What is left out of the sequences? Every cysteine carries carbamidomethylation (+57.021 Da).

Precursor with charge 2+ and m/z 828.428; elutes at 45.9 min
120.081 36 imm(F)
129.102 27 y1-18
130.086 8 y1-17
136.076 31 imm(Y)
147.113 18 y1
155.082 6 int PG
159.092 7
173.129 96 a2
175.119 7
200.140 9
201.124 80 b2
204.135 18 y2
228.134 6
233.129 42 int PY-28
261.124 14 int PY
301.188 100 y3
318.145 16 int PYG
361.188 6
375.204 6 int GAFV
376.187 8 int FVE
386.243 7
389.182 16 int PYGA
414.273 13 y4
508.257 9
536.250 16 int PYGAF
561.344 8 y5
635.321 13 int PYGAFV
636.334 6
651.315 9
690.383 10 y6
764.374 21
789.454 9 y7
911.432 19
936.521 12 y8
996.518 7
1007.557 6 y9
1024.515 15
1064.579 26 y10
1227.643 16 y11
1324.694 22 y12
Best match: SIMPYGAFVEFLPGK - 99%
Modified residues: none | Molecular formula: C80H118N16O20S | Monoisotopic mass: 1654.8429 Da | Intensity explained: 84% | Bond coverage: 13 of 14 | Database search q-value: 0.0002 | Neutral mass: 1654.841 Da | Residues the ladder does not order: S1-I2

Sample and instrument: The peptides come from proteins digested with trypsin. For these measurements the instrument was Q Exactive HF and fragmentation was done by HCD.